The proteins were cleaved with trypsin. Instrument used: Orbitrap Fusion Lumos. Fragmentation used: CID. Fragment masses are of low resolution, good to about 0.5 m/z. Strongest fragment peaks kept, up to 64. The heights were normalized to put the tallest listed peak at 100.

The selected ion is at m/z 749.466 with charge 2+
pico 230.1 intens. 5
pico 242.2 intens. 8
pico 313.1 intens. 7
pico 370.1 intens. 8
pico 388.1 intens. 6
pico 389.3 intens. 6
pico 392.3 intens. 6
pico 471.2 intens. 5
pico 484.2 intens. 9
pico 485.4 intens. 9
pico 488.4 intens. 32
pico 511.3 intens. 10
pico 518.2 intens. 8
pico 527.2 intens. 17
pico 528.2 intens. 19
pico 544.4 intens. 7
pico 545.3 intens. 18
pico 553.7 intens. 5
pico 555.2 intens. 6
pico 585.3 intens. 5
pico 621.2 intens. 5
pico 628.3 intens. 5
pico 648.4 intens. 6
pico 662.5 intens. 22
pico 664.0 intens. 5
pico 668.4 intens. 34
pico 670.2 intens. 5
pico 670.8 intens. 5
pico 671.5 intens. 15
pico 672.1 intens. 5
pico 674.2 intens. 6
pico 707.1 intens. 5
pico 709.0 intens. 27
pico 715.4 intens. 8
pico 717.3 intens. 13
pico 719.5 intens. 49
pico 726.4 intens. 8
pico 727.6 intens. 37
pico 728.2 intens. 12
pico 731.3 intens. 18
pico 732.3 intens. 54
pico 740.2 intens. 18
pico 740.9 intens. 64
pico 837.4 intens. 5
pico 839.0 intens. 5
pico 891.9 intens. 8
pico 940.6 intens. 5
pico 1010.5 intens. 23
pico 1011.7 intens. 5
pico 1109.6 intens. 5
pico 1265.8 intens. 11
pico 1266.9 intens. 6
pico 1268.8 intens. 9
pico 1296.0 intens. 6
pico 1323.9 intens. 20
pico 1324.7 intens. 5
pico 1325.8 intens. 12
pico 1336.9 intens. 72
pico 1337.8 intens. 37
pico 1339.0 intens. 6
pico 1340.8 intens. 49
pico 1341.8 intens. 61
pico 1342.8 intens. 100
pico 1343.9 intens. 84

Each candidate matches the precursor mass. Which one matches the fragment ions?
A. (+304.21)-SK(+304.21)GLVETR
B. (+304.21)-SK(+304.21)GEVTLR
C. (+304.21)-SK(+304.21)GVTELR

Select B ((+304.21)-SK(+304.21)GEVTLR).

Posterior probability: 95%
What each peak is: y3 at 389.3, b1 at 392.3, y4 at 488.4, b7^2+ at 662.5, y6 at 674.2, b4 at 1010.5, b4 isotope at 1011.7, b5 at 1109.6, b7 at 1323.9, b7 isotope at 1324.7